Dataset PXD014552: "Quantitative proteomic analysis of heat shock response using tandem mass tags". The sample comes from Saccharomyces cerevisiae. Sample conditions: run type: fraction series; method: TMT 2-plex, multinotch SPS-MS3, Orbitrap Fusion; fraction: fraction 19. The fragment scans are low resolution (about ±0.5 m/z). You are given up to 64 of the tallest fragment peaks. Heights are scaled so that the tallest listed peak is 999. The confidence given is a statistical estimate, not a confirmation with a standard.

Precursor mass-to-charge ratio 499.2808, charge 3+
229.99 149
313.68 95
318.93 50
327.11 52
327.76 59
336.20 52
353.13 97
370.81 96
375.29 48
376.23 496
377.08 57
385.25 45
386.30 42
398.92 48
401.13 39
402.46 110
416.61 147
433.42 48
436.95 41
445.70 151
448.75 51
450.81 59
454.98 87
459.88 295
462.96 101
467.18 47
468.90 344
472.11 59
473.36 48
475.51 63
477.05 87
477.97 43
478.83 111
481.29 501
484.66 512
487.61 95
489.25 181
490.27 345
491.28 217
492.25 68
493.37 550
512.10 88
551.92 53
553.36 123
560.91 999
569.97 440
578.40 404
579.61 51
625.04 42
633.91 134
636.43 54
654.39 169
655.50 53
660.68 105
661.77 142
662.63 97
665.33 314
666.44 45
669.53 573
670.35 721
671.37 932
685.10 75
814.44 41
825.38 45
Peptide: [+229.1629]-RLATC[+57.0215]SSDK[+229.1629] (confidence 0.99)
Mods: a TMT 6/10/11-plex tag on the N-terminus, carbamidomethylation on C5 and a TMT 6/10/11-plex tag on K9
Chemical formula: C56[13C]8H112N16[15N]2O20S
Mass error: -1.6 ppm
From protein: Protein transport protein SEC13 (SEC13, Q04491)
Taxon: Saccharomyces cerevisiae
Order not shown by the fragments: R1-T4
Fragment assignments:
  376.23 y1 +K[+229.1629]
  491.28 y2 +D
  578.40 y3 +S
  665.33 y4 +S
  825.38 y5 +C[+57.0215]
  671.37 b4
  336.20 b4++
  416.61 b5++ +C[+57.0215]
  459.88 b6++ +S
  560.91 b8++ +SD
  481.29 b2-H2O
  553.36 b3-NH3
  654.39 b4-NH3
  814.44 b5-NH3
  493.37 parent-H2O+++
  377.08 y1 13C
  492.25 y2 13C
  655.50 b4-NH3 13C
  666.44 y4 13C